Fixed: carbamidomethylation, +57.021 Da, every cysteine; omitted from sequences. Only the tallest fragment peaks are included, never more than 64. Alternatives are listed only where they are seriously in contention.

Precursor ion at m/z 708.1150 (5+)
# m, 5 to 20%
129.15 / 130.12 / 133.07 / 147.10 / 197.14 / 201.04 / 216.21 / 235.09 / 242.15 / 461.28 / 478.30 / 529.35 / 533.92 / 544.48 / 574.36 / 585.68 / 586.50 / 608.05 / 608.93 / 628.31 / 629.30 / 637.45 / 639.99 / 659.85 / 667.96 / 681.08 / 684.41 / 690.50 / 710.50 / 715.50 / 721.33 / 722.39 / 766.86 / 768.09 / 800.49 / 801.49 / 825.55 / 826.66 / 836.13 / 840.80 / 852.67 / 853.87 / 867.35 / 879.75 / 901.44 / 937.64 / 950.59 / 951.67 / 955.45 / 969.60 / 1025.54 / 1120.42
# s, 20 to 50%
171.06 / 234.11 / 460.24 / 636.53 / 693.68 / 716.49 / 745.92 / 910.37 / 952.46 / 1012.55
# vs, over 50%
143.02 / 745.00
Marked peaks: 143.02 = a2 | 147.10 = y1 | 171.06 = b2 | 234.11 = y2 | 242.15 = b3 | 460.24 = y4 | 461.28 = y4 isotope | 478.30 = y8++ | 574.36 = y5 | 629.30 = b12++ | 636.53 = y12++ | 716.49 = y13++ | 721.33 = y6 | 745.00 = y14++ | 766.86 = b14++ | 901.44 = b17-H2O++ | 910.37 = b17++ | 955.45 = y8 | 1012.55 = y9 | 1120.42 = b11
Possible sequences:
  GLAEGDHGFHVHQFGDN(deam)TQGCTSAGPHFNPESK, medium
  GLAEGDHGFHVHQFGDNTQ(deam)GCTSAGPHFNPESK, very low
  GLAEGDHGFHVHQ(deam)FGDNTQGCTSAGPHFNPESK, very low
Observed mass: 3535.539 Da

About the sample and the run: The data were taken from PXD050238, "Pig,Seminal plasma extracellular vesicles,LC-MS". Sample: Sus scrofa domesticus. Conditions of this sample: strain: Yorkshire; material: seminal plasma extracellular vesicles; extract: ultracentrifugation-isolated vesicles, urea lysis, FASP trypsin digest. Digestion was done with trypsin. Spectra were recorded on Orbitrap Fusion using HCD fragmentation. Fragment masses are of low resolution, good to about 0.5 m/z.